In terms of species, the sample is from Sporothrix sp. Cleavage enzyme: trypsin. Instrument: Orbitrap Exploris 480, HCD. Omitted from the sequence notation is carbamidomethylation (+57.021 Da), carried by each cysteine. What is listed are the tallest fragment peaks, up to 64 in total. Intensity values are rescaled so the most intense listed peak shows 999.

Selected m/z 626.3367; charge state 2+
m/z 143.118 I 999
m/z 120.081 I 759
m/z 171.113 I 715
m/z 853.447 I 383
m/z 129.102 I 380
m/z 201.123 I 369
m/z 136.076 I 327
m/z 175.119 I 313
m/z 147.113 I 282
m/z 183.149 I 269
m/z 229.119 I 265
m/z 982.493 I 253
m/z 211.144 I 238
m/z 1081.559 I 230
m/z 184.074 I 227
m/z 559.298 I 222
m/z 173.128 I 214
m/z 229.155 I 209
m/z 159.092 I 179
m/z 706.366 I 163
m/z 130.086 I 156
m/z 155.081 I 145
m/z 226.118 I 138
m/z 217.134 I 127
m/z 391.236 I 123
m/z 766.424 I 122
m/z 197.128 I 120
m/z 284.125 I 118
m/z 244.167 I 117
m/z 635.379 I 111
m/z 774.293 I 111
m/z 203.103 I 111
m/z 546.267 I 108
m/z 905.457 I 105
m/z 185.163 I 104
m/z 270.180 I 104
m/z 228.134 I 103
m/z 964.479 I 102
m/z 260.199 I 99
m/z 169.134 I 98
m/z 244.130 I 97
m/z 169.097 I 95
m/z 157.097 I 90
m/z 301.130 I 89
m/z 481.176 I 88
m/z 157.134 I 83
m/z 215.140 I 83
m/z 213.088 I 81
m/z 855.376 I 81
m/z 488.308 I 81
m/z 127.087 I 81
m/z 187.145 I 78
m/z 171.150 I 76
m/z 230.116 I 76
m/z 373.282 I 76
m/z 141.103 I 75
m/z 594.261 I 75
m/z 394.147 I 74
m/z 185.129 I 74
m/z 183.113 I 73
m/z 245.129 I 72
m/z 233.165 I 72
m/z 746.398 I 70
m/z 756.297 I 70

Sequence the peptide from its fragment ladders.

From precursor m/z 626.3367 and charge 2+, the neutral mass comes to 1250.659 Da.

y series, read from the C-terminus, beginning at water plus a proton (19.018):
y1 147.113: +128.095 = K
y2 260.199: +113.086 = L/I
y3 373.282: +113.083 = L/I
y4 488.308: +115.026 = D
y5 635.379: +147.071 = F
y6 766.424: +131.045 = M
y7 853.447: +87.023 = S
y8 982.493: +129.046 = E
y9 1081.559: +99.066 = V
From the final y ion to the whole peptide (MH+): 170.11 = possibly A + V, or G + L/I (order not shown)

From a start of one proton (1.007), the b ions read from the N-terminal end:
b2 171.113: +170.106 = possibly A + V, or G + L/I (order not shown)
b3 270.180: +99.067 = V

Sequence with mass gaps: <170.106>VESMFDLLK. L is written for L/I.

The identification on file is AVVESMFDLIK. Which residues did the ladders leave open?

170.106: AV, 170.106 by calculation
Its calculated mass is 1250.658 Da, and the precursor gives 1250.659.

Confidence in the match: very high
Peak annotations: 143.118 = a2 | 120.081 = immonium F | 171.113 = b2 | 853.447 = y7 | 129.102 = y1-H2O | 147.113 = y1 | 982.493 = y8 | 1081.559 = y9 | 130.086 = y1-NH3 | 766.424 = y6 | 635.379 = y5 | 270.180 = b3 | 964.479 = y8-H2O | 260.199 = y2 | 481.176 = SMFD internal | 488.308 = y4 | 373.282 = y3